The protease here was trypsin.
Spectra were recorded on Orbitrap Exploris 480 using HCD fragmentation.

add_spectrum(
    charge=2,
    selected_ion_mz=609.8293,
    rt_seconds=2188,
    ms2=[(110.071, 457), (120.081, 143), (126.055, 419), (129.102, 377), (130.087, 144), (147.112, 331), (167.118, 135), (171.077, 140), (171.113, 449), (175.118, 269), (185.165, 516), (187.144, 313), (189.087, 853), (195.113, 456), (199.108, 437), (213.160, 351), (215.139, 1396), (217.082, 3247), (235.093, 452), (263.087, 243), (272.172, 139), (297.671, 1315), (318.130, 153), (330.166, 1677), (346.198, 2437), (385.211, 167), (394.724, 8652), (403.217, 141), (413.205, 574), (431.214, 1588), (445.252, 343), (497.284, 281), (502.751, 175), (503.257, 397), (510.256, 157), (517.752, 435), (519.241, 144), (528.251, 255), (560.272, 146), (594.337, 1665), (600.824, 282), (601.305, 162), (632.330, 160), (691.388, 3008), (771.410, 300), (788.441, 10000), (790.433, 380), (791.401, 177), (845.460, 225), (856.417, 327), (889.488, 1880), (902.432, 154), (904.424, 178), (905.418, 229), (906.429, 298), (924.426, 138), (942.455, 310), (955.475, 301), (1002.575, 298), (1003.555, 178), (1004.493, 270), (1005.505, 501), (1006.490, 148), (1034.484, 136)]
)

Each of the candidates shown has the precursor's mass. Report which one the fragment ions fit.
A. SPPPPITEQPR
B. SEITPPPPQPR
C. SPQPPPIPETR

Selected: B, SEITPPPPQPR. Per candidate, the matched b and y ions number 2 for A, 15 for B and 1 for C.

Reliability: 99%
Assigned peaks: PP-CO internal = 167.118, TP-CO internal = 171.113, y1+ = 175.118, IT-CO internal = 187.144, a2+ = 189.087, PP internal = 195.113, TP internal = 199.108, IT internal = 215.139, b2+ = 217.082, y2+ = 272.172, y5++ = 297.671, b3+ = 330.166, y6++ = 346.198, y7++ = 394.724, a4+ = 403.217, b4-H2O+ = 413.205, b4+ = 431.214, y8++ = 445.252, y4+ = 497.284, b5-H2O+ = 510.256, y5+ = 594.337, prec-H2O++ = 600.824, y6+ = 691.388, y7-NH3+ = 771.410, y7+ = 788.441, y8+ = 889.488, y9+ = 1002.575